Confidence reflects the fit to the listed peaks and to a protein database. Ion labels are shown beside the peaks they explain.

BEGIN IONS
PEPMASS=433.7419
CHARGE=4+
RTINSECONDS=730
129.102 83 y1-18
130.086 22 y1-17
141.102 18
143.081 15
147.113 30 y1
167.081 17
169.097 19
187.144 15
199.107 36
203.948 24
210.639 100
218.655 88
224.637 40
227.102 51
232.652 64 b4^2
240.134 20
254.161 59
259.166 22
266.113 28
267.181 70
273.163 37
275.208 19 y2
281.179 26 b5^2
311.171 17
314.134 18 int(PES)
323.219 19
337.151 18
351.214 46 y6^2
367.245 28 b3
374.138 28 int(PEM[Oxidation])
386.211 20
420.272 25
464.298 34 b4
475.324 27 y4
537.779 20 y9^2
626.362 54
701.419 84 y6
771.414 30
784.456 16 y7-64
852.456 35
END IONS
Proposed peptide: LPRPPPPEM[Oxidation]PESLKK (high, 99%)
Precursor mass error: -0.2 ppm | Intensity explained: 38% | Bond coverage: 8 of 14 | Protein: Solute carrier family 25 member 3 (Slc25a3, Q8VEM8) | Protein positions: 337-351 | Protein's organism: Mus musculus

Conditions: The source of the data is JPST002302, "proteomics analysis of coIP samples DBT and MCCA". This one is from Mus musculus. Sample details: genotype: wild type; treatment: IgG control pull-down. The digesting enzyme was trypsin. Instrument: Q Exactive (fragmentation by HCD).